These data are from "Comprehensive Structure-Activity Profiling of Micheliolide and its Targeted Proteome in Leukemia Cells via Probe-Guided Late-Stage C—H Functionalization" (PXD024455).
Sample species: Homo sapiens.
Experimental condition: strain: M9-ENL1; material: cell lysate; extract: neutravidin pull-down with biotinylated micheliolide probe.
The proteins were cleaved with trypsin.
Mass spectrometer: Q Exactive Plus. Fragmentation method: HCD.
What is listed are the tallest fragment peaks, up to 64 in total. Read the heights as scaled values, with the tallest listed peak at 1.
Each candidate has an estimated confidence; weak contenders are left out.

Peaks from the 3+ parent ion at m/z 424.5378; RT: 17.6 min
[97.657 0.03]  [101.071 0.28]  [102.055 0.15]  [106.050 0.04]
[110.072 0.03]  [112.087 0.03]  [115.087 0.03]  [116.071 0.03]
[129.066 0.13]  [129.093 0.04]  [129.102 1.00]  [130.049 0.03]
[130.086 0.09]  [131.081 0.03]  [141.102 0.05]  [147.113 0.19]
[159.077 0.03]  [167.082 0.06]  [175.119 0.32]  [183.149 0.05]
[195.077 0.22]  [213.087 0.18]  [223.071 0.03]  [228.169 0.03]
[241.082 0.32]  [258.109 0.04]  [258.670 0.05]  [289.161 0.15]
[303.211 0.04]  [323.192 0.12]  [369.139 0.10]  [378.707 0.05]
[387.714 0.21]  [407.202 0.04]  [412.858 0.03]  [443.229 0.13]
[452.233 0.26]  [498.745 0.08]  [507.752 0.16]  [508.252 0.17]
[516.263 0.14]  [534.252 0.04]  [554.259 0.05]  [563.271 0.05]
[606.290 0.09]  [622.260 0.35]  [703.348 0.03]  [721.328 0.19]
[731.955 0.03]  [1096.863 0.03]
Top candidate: [Gln->pyro-Glu]-QEQEEEGRKR (99%)
Elemental formula: C50H82N18O21
Theoretical neutral mass: 1270.5902 Da
Intensity explained: 45%
Cleavages seen: 7 of 9
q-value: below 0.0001
Protein's organism: Homo sapiens
Observed mass: 1270.592 Da
Stretches of unproven order: Q1-E2, G7-R8
Ion assignments:
[97.657 0.03] [?]  [101.071 0.28] [Q immonium]  [102.055 0.15] [E immonium]  [106.050 0.04] [?]
[110.072 0.03] [?]  [112.087 0.03] [R-NH3 immonium]  [115.087 0.03] [?]  [116.071 0.03] [?]
[129.066 0.13] [?]  [129.093 0.04] [?]  [129.102 1.00] [?]  [130.049 0.03] [?]
[130.086 0.09] [?]  [131.081 0.03] [?]  [141.102 0.05] [?]  [147.113 0.19] [?]
[159.077 0.03] [?]  [167.082 0.06] [?]  [175.119 0.32] [y1]  [183.149 0.05] [?]
[195.077 0.22] [?]  [213.087 0.18] [a2]  [223.071 0.03] [b2-H2O]  [228.169 0.03] [?]
[241.082 0.32] [b2]  [258.109 0.04] [?]  [258.670 0.05] [y4++]  [289.161 0.15] [?]
[303.211 0.04] [y2]  [323.192 0.12] [y5++]  [369.139 0.10] [b3]  [378.707 0.05] [y6-H2O++]
[387.714 0.21] [y6++]  [407.202 0.04] [?]  [412.858 0.03] [?]  [443.229 0.13] [y7-H2O++]
[452.233 0.26] [y7++]  [498.745 0.08] [?]  [507.752 0.16] [y8-NH3++]  [508.252 0.17] [y8-NH3++ 13C]
[516.263 0.14] [y8++]  [534.252 0.04] [?]  [554.259 0.05] [?]  [563.271 0.05] [?]
[606.290 0.09] [?]  [622.260 0.35] [?]  [703.348 0.03] [?]  [721.328 0.19] [?]
[731.955 0.03] [?]  [1096.863 0.03] [?]